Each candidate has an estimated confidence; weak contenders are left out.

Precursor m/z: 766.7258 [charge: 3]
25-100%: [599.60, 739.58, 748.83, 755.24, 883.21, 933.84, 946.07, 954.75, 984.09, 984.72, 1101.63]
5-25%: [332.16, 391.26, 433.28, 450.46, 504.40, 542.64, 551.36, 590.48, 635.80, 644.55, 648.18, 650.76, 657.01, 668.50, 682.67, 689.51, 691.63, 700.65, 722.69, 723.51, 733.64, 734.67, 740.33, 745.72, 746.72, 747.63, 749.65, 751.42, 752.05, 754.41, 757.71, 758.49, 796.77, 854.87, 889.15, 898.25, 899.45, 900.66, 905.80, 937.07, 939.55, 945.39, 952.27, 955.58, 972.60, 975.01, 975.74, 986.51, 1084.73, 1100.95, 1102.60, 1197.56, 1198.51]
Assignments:
- y3 +PM[Oxidation]K, 391.26
- y4 +L, 504.40
- y6 +NA, 689.51
- y8 +PI, 899.45
- y8^2, 450.46
- y9 +S, 986.51
- y11 +PN, 1197.56
- y11^2, 599.60
- y16^2, 883.21
- y17^2 +T, 933.84
- y18^2 +T, 984.09
- b2 +IW[Dioxidation], 332.16
- b3 +T, 433.28
- b6 +TGR, 747.63
- b8 +PQ, 972.60
- b9 +E, 1101.63
- b11^2 +PN, 657.01
- b12^2 +S, 700.65
- b13^2 +P, 748.83
- b16^2 +INA, 898.25
- b17^2 +L, 954.75
- b12-H2O^2, 691.63
- b16-H2O^2, 889.15
- b9 isotope, 1102.60
Top candidate: IW[Dioxidation]TTGRPQEPNSPINALPM[Oxidation]K
Probability: 85%
Chemical formula: C100H160N28O32S | Intensity explained: 46% | Observed mass: 2297.156 Da

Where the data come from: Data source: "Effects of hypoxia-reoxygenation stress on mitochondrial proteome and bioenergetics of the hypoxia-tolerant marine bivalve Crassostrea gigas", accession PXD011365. The sample was sourced from Magallana gigas. The sample: material: gill mitochondria. The digesting enzyme was trypsin. Ions fragmented via CID. Expect fragment mass errors of up to 0.5 m/z.